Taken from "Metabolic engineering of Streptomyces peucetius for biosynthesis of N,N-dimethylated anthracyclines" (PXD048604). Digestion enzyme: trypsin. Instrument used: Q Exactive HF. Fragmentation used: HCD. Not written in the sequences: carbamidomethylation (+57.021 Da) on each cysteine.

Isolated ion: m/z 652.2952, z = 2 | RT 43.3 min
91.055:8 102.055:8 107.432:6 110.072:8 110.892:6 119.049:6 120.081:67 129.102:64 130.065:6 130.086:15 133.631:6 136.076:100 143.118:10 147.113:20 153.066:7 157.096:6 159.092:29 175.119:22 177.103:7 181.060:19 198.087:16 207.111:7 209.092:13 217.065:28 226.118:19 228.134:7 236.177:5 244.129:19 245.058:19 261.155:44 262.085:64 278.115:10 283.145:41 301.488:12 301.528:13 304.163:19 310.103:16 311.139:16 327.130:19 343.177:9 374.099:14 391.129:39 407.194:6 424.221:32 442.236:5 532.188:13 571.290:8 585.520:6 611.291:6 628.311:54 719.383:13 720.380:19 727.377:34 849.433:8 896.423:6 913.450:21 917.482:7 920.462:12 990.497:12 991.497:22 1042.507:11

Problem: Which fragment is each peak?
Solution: [(147.11, "y1"), (261.16, "y2"), (424.22, "y3"), (571.29, "y4"), (628.31, "y5"), (727.38, "y6"), (913.45, "y7"), (1042.51, "y8"), (262.09, "b2"), (391.13, "b3"), (129.10, "y1-H2O"), (130.09, "y1-NH3"), (244.13, "y2-NH3"), (407.19, "y3-NH3"), (611.29, "y5-NH3"), (896.42, "y7-NH3"), (198.09, "b2-CH4SO"), (245.06, "b2-NH3"), (327.13, "b3-CH4SO"), (374.10, "b3-NH3"), (157.10, "int(VG)"), (278.12, "int(YN)"), (283.15, "int(FY-CO)"), (311.14, "int(FY)"), (343.18, "int(WVG)"), (102.06, "imm E"), (120.08, "imm F"), (136.08, "imm Y"), (159.09, "imm W")]

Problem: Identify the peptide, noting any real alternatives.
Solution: M[+15.9949]NEWVGFYNK 0.99

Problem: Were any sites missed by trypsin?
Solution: Count: 0.